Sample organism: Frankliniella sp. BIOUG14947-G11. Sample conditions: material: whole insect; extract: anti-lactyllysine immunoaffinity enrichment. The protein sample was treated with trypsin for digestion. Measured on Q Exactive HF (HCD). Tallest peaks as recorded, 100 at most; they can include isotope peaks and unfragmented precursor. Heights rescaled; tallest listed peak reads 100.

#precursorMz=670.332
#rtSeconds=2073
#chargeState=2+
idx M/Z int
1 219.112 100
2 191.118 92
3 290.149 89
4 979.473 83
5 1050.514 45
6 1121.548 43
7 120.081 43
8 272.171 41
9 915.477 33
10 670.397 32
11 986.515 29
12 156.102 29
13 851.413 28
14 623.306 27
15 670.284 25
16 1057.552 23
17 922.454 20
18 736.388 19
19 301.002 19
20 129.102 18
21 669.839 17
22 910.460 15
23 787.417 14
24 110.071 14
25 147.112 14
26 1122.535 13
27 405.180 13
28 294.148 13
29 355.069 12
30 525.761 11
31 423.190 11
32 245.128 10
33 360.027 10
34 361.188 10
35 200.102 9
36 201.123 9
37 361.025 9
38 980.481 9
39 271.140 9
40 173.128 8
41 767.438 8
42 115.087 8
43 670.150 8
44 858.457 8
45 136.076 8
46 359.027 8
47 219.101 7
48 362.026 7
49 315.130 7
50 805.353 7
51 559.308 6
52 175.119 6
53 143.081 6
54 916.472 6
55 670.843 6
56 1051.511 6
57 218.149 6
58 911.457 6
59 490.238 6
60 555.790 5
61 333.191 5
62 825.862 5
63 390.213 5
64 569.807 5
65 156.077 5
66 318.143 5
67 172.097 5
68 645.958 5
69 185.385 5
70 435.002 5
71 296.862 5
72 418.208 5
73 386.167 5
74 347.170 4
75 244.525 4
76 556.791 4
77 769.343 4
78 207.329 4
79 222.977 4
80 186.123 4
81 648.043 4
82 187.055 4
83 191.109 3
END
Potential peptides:
- AFAAGADIK[+72.0211]EM[+15.9949]K - 90%
Formula: C58H94N14O20S; Intensity explained: 67%; Bond coverage: 10 of 11
Fragment annotation: 115.087: internal-AA-28, 120.081: immonium F, 129.102: y1-18, 143.081: internal-AA, 147.112: y1, 191.118: a2, 200.102: internal-AAG, 219.112: b2, 271.140: internal-AAGA, 290.149: b3, 294.148: y2, 315.130: internal-AGAD, 333.191: a4, 347.170: internal-FAAG, 361.188: b4, 390.213: a5, 405.180: y3-18, 418.208: b5, 423.190: y3, 490.238: y8(2+), 525.761: y9(2+), 559.308: y4-64, 623.306: y4, 736.388: y5, 787.417: y6-64, 851.413: y6, 858.457: y7-64, 915.477: y8-64, 922.454: y7, 979.473: y8, 980.481: y8 isotope, 986.515: y9-64, 1050.514: y9, 1051.511: y9 isotope, 1057.552: y10-64, 1121.548: y10